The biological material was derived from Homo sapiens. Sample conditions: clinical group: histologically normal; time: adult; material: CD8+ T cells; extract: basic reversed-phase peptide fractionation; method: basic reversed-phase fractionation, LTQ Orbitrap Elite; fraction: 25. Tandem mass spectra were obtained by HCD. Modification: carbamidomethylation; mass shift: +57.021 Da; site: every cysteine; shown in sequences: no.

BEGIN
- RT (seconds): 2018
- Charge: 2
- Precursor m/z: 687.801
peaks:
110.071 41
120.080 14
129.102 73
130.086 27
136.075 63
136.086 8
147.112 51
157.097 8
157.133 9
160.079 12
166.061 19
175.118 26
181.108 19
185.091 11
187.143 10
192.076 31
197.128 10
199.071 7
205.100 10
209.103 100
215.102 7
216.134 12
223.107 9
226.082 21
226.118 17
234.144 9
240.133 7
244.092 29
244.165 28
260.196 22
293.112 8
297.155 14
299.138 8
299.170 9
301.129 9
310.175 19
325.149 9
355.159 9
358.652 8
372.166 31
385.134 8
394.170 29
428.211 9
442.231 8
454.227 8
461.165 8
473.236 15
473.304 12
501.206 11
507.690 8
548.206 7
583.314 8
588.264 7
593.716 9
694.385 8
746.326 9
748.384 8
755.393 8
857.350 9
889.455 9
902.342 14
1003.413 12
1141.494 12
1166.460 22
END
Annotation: 147.112 is y1 +K, 310.175 is y2 +Y, 473.236 is y3 +Y, 588.264 is y4 +D, 746.326 is y6 +SA, 209.103 is b2 +AH, 372.166 is b3 +Y, 501.206 is b4 +E, 358.652 is b6 2+ +QS, 394.170 is b7 2+ +A, 129.102 is y1-H2O, 130.086 is y1-NH3, 181.108 is a2, 110.071 is imm H, 136.075 is imm Y
Suggested sequence: AHYEQSADYYK, very strong, 99%
PTMs: none
Calculated monoisotopic mass: 1373.5888 Da
Intensity explained: 46%